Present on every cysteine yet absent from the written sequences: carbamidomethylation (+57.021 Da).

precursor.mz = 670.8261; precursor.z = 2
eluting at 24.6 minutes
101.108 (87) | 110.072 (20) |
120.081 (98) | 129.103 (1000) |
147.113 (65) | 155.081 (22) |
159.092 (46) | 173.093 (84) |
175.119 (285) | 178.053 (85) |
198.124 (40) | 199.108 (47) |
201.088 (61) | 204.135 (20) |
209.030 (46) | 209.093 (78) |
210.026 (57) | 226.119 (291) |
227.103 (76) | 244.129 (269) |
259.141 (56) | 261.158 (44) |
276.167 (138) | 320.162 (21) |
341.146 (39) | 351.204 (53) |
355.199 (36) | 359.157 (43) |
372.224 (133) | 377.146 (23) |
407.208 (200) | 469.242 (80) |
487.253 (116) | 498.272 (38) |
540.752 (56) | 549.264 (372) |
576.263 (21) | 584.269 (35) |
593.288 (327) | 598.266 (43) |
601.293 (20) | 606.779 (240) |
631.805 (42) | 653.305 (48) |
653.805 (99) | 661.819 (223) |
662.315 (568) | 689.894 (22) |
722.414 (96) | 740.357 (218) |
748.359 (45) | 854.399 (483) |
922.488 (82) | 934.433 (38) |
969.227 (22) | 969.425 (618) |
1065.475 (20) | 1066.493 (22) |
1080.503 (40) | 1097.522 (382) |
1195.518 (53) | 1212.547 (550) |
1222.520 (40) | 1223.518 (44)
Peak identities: 175.119 is y1, 276.167 is y2, 407.208 is y3, 593.288 is y4, 740.357 is y5, 854.399 is y6, 969.425 is y7, 1097.522 is y8, 549.264 is y8(2+), 1212.547 is y9, 606.779 is y9(2+), 244.129 is b2, 372.224 is b3, 487.253 is b4, 601.293 is b5, 748.359 is b6, 1065.475 is b8, 259.141 is y2-NH3, 576.263 is y4-NH3, 1080.503 is y8-NH3, 540.752 is y8-NH3(2+), 1195.518 is y9-NH3, 598.266 is y9-NH3(2+), 226.119 is b2-H2O, 227.103 is b2-NH3, 355.199 is b3-NH3, 469.242 is b4-H2O, 584.269 is b5-NH3, 101.108 is a1, 661.819 is p-H2O(2+), 662.315 is p-NH3(2+), 359.157 is int DKD, 377.146 is int DNF, 120.081 is Imm-F, 159.092 is Imm-W
First choice: KDKDNFWMTR
Confidence: 0.99
Chemical formula: C59H89N17O17S
Share of listed intensity explained: 73%
Protein: Actin-related protein 2 (ACTR2, P61160)
Location: 366-375
Taxon: Homo sapiens
Neutral mass: 1339.638 Da
Residues whose order the peaks leave open: none

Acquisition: The sample under study is from Homo sapiens. Experimental condition: strain: HUVEC; material: endothelial cell lysate immunoprecipitate; treatment: VEGF; time: 60 min; method: nanoLC-MS/MS Q Exactive, label-free DDA. How were the ions fragmented? By HCD.